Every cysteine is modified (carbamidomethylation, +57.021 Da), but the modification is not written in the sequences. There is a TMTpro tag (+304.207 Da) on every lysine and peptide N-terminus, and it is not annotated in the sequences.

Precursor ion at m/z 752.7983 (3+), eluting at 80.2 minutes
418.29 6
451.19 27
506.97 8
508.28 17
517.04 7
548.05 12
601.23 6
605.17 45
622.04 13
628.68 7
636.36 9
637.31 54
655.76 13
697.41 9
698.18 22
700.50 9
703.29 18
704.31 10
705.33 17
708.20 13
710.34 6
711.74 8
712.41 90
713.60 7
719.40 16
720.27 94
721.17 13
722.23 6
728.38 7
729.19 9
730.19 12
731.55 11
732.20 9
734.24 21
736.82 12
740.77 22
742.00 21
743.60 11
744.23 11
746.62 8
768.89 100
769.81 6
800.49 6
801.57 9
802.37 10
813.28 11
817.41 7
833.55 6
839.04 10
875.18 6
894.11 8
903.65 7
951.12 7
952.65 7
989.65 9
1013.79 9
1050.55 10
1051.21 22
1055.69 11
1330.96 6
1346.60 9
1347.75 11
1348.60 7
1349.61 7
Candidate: KFPLDTLIPDGK (99%)
Mods: only the fixed ones | Precursor error: +0.9 ppm | Explained intensity: 45% | Cleavages seen: 7 of 11 | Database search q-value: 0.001 | Species: Homo sapiens | Order not fixed by the main ion series: K1-L4, D5-T6
Assignments: 451.19 = y1 | 508.28 = y2 | 548.05 = b4++ | 605.17 = b5++ or y3-H2O | 655.76 = b6++ | 703.29 = y4-NH3 or b7-H2O++ | 712.41 = b7++ | 720.27 = y4 | 721.17 = y4 iso1 | 768.89 = b8++ | 817.41 = b9++ | 833.55 = y5 | 875.18 = b10++ | 903.65 = b11++

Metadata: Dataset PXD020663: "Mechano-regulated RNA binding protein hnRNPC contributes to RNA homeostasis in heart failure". Sample species: Homo sapiens. The peptides come from proteins digested with trypsin. How were the spectra acquired? On Orbitrap Fusion Lumos, using CID. Fragment m/z values are accurate only to about 0.5.